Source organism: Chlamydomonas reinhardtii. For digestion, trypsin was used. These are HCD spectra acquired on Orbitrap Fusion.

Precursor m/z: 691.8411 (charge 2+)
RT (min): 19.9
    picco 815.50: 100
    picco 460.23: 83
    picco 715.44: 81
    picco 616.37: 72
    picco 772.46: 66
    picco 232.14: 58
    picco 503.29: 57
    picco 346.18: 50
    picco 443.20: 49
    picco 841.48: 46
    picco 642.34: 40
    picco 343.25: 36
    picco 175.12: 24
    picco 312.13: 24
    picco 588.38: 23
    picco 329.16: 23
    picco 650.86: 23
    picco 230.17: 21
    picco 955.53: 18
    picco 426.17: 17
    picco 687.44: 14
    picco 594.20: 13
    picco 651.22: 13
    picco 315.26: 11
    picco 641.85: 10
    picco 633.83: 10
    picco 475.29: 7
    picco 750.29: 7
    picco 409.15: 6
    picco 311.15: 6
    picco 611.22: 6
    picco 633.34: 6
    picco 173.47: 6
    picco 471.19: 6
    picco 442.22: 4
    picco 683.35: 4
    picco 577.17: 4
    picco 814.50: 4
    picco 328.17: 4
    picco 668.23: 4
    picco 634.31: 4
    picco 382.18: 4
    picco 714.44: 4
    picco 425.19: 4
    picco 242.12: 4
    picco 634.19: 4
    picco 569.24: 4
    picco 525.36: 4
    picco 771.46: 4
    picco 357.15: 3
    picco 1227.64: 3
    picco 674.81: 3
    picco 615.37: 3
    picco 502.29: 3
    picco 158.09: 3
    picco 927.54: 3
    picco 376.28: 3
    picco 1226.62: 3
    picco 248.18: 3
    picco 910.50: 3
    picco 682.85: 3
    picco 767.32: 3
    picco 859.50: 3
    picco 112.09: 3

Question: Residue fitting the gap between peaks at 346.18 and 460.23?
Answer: Peak-to-peak difference 114.05; matches asparagine (N), residue mass 114.04.

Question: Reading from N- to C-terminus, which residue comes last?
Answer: R (arginine).

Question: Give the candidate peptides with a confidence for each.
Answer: (tmt)-LC(cam)LVGC(triox)NNGR
ID confidence: strong, 90%

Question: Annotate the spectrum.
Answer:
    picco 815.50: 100 unknown
    picco 460.23: 83 y4
    picco 715.44: 81 b4
    picco 616.37: 72 b3
    picco 772.46: 66 b5
    picco 232.14: 58 y2
    picco 503.29: 57 b2
    picco 346.18: 50 y3
    picco 443.20: 49 y4-NH3
    picco 841.48: 46 unknown
    picco 642.34: 40 unknown
    picco 343.25: 36 b1
    picco 175.12: 24 y1
    picco 312.13: 24 unknown
    picco 588.38: 23 a3
    picco 329.16: 23 y3-NH3
    picco 650.86: 23 unknown
    picco 230.17: 21 whole tag
    picco 955.53: 18 unknown
    picco 426.17: 17 unknown
    picco 687.44: 14 a4
    picco 594.20: 13 y5-NH3
    picco 651.22: 13 y6-NH3
    picco 315.26: 11 a1
    picco 641.85: 10 unknown
    picco 633.83: 10 unknown
    picco 475.29: 7 a2
    picco 750.29: 7 y7-NH3
    picco 409.15: 6 unknown
    picco 311.15: 6 unknown
    picco 611.22: 6 y5
    picco 633.34: 6 unknown
    picco 173.47: 6 unknown
    picco 471.19: 6 unknown
    picco 442.22: 4 y4-H2O
    picco 683.35: 4 unknown
    picco 577.17: 4 unknown
    picco 814.50: 4 unknown
    picco 328.17: 4 y3-H2O
    picco 668.23: 4 unknown
    picco 634.31: 4 unknown
    picco 382.18: 4 unknown
    picco 714.44: 4 unknown
    picco 425.19: 4 unknown
    picco 242.12: 4 unknown
    picco 634.19: 4 unknown
    picco 569.24: 4 unknown
    picco 525.36: 4 unknown
    picco 771.46: 4 unknown
    picco 357.15: 3 unknown
    picco 1227.64: 3 unknown
    picco 674.81: 3 unknown
    picco 615.37: 3 unknown
    picco 502.29: 3 unknown
    picco 158.09: 3 y1-NH3
    picco 927.54: 3 unknown
    picco 376.28: 3 unknown
    picco 1226.62: 3 unknown
    picco 248.18: 3 unknown
    picco 910.50: 3 unknown
    picco 682.85: 3 unknown
    picco 767.32: 3 y7
    picco 859.50: 3 unknown
    picco 112.09: 3 Imm-R-NH3